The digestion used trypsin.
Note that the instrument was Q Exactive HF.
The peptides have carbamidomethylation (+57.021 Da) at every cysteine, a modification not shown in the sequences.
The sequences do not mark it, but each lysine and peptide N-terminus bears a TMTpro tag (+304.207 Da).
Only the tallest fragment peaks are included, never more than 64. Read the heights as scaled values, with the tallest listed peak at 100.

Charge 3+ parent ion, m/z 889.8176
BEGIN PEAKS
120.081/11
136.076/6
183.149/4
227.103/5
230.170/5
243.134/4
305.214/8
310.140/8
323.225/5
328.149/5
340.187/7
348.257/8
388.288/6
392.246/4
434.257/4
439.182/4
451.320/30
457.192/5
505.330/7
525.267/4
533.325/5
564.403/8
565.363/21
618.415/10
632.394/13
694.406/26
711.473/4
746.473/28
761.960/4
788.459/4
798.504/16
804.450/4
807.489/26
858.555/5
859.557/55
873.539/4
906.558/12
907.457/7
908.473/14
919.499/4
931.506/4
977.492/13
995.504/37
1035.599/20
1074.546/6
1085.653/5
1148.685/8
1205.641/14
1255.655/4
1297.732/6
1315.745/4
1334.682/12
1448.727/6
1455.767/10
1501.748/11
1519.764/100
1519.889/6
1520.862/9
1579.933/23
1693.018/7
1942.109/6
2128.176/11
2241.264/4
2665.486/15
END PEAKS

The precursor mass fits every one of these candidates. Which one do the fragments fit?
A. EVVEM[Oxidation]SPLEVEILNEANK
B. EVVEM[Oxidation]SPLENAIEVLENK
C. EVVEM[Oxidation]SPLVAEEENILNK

B fits best. b and y ion matches: 10 for A, 16 for B and 9 for C.

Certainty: very strong, 99%
Annotated peaks: 243.134 is internal-LE; 305.214 is cleaved tag; 340.187 is internal-PLE; 434.257 is b1; 451.320 is y1; 505.330 is a2; 525.267 is internal-PLENA; 533.325 is b2; 565.363 is y2; 632.394 is b3; 694.406 is y3; 807.489 is y4; 906.558 is y5; 908.473 is b5; 931.506 is b6-64; 977.492 is b6-18; 995.504 is b6; 1035.599 is y6; 1074.546 is b7-18; 1148.685 is y7; 1205.641 is b8; 1315.745 is y9-18; 1334.682 is b9; 1448.727 is b10; 1455.767 is b11-64; 1501.748 is b11-18; 1519.764 is b11